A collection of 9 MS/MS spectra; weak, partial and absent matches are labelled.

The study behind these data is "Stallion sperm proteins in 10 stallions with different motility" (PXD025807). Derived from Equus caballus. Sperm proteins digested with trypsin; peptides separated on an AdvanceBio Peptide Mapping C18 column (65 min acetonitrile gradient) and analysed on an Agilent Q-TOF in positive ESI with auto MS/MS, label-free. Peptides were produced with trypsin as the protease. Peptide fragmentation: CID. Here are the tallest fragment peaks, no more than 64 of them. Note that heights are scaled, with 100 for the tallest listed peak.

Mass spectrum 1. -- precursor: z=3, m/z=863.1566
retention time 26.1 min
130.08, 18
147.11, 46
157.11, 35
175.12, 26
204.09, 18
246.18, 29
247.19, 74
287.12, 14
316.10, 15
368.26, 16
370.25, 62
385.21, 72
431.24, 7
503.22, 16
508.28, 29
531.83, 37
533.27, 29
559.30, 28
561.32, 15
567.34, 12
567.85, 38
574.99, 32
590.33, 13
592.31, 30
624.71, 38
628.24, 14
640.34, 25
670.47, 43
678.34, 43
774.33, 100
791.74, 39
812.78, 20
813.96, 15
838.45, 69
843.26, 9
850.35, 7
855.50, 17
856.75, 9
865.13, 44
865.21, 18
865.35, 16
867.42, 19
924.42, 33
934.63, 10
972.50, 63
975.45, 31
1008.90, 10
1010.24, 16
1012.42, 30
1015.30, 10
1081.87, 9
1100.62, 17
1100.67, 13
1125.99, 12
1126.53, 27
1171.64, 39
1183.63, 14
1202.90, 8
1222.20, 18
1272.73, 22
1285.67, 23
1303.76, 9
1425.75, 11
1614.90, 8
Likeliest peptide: GVAGALRPLVQAAVTPAPEPPVLDVK with a sodium ion in place of a proton (+21.982 Da); the site is not settled, speculative, 30%
Fragment assignments: 147.11 = y1, 246.18 = y2, 508.28 = y9^2, 1183.63 = y11, 592.31 = y11^2, 531.83 = b11^2, 567.34 = b12^2, 1171.64 = b24^2

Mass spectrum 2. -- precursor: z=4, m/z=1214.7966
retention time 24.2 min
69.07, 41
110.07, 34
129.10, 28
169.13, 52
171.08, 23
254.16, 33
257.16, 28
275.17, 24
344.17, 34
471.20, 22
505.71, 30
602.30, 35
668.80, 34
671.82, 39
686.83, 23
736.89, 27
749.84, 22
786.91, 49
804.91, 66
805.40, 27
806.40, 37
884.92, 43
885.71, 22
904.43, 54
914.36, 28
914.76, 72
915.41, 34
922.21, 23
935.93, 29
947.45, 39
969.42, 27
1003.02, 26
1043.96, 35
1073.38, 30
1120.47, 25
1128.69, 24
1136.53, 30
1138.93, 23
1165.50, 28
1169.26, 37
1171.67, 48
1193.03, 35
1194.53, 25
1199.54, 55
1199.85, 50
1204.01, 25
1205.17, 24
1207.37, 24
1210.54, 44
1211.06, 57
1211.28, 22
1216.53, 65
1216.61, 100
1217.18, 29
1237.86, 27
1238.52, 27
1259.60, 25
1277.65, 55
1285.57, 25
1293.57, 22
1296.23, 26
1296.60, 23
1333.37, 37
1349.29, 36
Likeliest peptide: RPPNC(+57.02)DIYKDVLHC(+57.02)TNTWNPVC(+57.02)ATDDITYHN(+0.98)IC(+57.02)TFC(+57.02)QQK, speculative, 25%; alternatively RPPNC(+57.02)DIYKDVLHC(+57.02)TNTWNPVC(+57.02)ATDDITYHNIC(+57.02)TFC(+57.02)Q(+0.98)QK, speculative, 20%
The peaks do not settle the modification site.
Fragment assignments under the best match: 275.17 = y2, 1199.54 = y9, 668.80 = y10^2, 1293.57 = y21^2, 1199.85 = y29^3, 254.16 = b2, 1259.60 = b10, 804.91 = b13^2, 884.92 = b14^2, 1193.03 = b19^2, 1349.29 = b33^3, 257.16 = y2-18, 1210.54 = precursor-17^4, 110.07 = immonium H

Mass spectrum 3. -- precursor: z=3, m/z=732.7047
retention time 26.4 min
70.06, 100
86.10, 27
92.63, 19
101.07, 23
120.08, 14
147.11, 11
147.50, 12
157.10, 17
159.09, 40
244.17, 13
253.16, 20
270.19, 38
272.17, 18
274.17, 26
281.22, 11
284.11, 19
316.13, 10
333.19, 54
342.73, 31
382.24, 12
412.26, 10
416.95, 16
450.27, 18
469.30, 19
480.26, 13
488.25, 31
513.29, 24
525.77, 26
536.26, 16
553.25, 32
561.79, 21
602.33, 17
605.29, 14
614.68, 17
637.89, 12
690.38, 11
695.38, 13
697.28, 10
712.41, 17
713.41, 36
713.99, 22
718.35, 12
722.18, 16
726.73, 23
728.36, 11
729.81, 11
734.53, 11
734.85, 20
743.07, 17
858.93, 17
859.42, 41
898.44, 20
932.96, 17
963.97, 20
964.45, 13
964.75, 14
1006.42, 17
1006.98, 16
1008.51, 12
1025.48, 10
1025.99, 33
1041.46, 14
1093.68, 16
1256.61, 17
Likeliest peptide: LRPTPFPMSSPSPALDFWK + a sodium ion in place of a proton (+21.982 Da) (site open), speculative, 35%
Fragment assignments: 147.11 = y1, 333.19 = y2, 480.26 = y3, 898.44 = y7, 1256.61 = y11, 963.97 = y17^2, 270.19 = b2, 712.41 = b6, 858.93 = b16^2, 1025.48 = b18^2, 253.16 = b2-17, 274.17 = b5-18^2, 695.38 = b6-17, 316.13 = int(PMS), 70.06 = immonium P, 86.10 = immonium L/I, 159.09 = immonium W

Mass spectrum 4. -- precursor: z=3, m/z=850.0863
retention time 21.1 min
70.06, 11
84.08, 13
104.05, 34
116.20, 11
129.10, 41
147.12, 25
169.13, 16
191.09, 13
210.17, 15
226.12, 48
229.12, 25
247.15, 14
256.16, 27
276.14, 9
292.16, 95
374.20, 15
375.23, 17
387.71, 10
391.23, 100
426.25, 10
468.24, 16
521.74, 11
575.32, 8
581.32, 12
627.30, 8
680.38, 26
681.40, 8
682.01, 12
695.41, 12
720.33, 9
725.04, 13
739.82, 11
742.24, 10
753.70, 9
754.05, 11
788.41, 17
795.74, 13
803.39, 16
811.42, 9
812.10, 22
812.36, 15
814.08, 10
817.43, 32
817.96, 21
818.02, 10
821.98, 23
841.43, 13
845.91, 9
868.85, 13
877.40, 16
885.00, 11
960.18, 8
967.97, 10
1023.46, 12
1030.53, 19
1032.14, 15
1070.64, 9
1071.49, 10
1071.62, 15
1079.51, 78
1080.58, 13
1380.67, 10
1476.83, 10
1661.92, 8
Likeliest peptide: YKVPQLEIVPNSAEERLHS(+79.97)MK, tentative, 45%; alternatively YKVPQLEIVPNS(+79.97)AEERLHSMK, speculative, 20%
The peaks do not settle the modification site.
Fragment assignments under the best match: 147.12 = y1, 739.82 = y12^2, 845.91 = y14^2, 1079.51 = y18^2, 292.16 = b2, 391.23 = b3, 1070.64 = b9, 129.10 = y1-18, 1380.67 = y12-98, 1030.53 = y18-98^2, 374.20 = b3-17, 817.43 = precursor-98^3, 468.24 = int(PQLE), 70.06 = immonium P, 84.08 = immonium K-17, 104.05 = immonium M

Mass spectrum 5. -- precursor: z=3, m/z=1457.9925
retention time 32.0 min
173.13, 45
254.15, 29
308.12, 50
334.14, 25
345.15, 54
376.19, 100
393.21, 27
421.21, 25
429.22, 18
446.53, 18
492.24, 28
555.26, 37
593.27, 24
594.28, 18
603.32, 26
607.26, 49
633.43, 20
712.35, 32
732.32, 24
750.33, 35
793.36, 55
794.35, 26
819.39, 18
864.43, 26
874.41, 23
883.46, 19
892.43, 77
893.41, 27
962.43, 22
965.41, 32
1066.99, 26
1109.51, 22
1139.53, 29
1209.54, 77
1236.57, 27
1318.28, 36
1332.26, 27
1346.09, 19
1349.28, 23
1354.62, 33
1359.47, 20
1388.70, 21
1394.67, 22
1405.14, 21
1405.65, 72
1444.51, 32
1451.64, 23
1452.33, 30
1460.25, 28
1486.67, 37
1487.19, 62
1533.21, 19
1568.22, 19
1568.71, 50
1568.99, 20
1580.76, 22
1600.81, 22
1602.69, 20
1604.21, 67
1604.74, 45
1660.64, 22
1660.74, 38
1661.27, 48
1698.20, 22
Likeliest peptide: GYSLADWVC(+57.02)LAYYTSGFNTAAVDHEADGSTNN(+0.98)GIFQVNSR, fair, 65%; alternatively GYSLADWVC(+57.02)LAYYTSGFNTAAVDHEADGSTN(+0.98)NGIFQVNSR, speculative, 15%
The peaks do not settle the modification site.
Fragment assignments under the best match: 376.19 = y3, 603.32 = y5, 1394.67 = y13, 1209.54 = y23^2, 1405.65 = y27^2, 1487.19 = y28^2, 1568.71 = y29^2, 1604.21 = y30^2, 1660.74 = y31^2, 308.12 = b3, 421.21 = b4, 492.24 = b5, 607.26 = b6, 793.36 = b7, 892.43 = b8, 1236.57 = b11, 1346.09 = y26-18^2, 874.41 = b8-18, 393.21 = a4, 864.43 = a8, 1452.33 = precursor-17^3

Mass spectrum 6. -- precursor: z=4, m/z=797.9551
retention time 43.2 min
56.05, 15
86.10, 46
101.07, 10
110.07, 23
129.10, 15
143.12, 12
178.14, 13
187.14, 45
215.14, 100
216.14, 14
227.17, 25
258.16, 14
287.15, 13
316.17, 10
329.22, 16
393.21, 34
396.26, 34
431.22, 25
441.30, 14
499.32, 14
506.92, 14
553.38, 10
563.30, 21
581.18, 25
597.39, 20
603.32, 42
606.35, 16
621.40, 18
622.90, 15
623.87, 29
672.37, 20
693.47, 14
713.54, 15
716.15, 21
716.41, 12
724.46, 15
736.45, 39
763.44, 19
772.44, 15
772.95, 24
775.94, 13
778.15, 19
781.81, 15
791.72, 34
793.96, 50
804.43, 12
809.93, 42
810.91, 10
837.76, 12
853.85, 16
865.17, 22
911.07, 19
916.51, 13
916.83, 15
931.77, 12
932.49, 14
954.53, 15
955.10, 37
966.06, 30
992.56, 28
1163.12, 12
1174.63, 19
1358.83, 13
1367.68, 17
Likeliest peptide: TLLLGVLHVLDALLVHIEGHLQ(+0.98)SLATQQR, speculative, 30%; alternatively TLLLGVLHVLDALLVHIEGHLQSLATQQR as its M+1 isotope, speculative, 25%
Either deamidation, or the instrument picked a heavier isotope.
Fragment assignments under the best match: 603.32 = y5, 716.41 = y6, 932.49 = y8, 809.93 = y14^2, 672.37 = y18^3, 916.83 = y25^3, 954.53 = y26^3, 716.15 = y26^4, 215.14 = b2, 441.30 = b4, 597.39 = b6, 1358.83 = b13, 736.45 = b14^2, 911.07 = b17^2, 393.21 = y7-18^2, 1163.12 = y21-17^2, 187.14 = a2, 86.10 = immonium L/I, 110.07 = immonium H

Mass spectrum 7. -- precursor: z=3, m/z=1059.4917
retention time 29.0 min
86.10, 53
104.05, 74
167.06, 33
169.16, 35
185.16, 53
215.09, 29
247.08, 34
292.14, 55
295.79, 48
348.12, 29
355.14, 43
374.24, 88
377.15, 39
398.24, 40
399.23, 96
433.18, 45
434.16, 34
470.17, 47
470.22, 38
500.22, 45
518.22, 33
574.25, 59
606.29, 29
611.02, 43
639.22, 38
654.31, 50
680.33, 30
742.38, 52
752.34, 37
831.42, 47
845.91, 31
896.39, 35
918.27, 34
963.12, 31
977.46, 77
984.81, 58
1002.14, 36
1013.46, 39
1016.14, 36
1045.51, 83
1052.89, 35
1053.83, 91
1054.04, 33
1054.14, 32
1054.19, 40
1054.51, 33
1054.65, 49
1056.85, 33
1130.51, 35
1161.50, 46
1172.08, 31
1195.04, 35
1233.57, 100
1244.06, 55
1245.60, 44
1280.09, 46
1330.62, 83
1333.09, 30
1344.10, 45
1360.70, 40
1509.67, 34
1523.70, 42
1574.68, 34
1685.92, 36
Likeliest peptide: no confident match

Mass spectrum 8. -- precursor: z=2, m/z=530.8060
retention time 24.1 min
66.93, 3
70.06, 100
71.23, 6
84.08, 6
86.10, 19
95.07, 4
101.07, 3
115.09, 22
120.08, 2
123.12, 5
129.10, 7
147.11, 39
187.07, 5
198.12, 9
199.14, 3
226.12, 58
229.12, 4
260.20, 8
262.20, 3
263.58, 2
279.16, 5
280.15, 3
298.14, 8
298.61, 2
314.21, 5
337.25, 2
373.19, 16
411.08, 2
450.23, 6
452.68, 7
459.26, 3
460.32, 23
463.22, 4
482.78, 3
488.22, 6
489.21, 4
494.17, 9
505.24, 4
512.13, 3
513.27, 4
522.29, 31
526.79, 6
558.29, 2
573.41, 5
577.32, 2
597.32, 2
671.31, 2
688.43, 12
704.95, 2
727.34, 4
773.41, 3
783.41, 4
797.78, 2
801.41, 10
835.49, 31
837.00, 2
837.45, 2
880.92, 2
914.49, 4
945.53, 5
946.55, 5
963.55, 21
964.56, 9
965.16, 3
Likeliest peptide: PQFDLSLLK, firm, 99%
Bonds covered: 7 of 8 | Taxon: Equus caballus
Fragment assignments: 147.11 = y1, 260.20 = y2, 460.32 = y4, 573.41 = y5, 688.43 = y6, 835.49 = y7, 963.55 = y8, 226.12 = b2, 373.19 = b3, 488.22 = b4, 801.41 = b7, 914.49 = b8, 945.53 = y8-18, 671.31 = b6-17, 783.41 = b7-18, 198.12 = a2, 522.29 = precursor-17^2, 229.12 = int(DL), 314.21 = int(LSL), 70.06 = immonium P, 86.10 = immonium L/I, 120.08 = immonium F

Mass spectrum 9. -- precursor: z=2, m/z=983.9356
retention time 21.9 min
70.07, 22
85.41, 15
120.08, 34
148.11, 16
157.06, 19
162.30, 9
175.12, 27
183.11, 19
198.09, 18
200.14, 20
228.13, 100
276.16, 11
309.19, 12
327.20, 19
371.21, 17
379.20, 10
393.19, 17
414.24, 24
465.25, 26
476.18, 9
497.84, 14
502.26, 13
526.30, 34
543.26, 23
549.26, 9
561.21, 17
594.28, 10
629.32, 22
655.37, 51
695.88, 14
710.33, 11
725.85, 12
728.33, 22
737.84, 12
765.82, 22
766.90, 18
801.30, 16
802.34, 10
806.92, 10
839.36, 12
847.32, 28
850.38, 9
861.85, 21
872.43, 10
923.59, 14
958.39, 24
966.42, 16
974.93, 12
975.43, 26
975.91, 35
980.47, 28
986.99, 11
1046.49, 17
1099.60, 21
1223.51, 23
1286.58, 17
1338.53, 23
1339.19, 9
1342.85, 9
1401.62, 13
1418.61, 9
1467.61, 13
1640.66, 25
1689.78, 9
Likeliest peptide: QVVSSQN(+0.98)GMNAWDSWTR, firm, 98%
Bonds covered: 9 of 16 | Taxon: Equus caballus
Fragment assignments: 175.12 = y1, 276.16 = y2, 549.26 = y4, 850.38 = y6, 1223.51 = y10, 1338.53 = y11, 1640.66 = y14, 228.13 = b2, 327.20 = b3, 414.24 = b4, 629.32 = b6, 1418.61 = b13, 861.85 = y15-17^2, 309.19 = b3-18, 200.14 = a2, 974.93 = precursor-18^2, 975.43 = precursor-17^2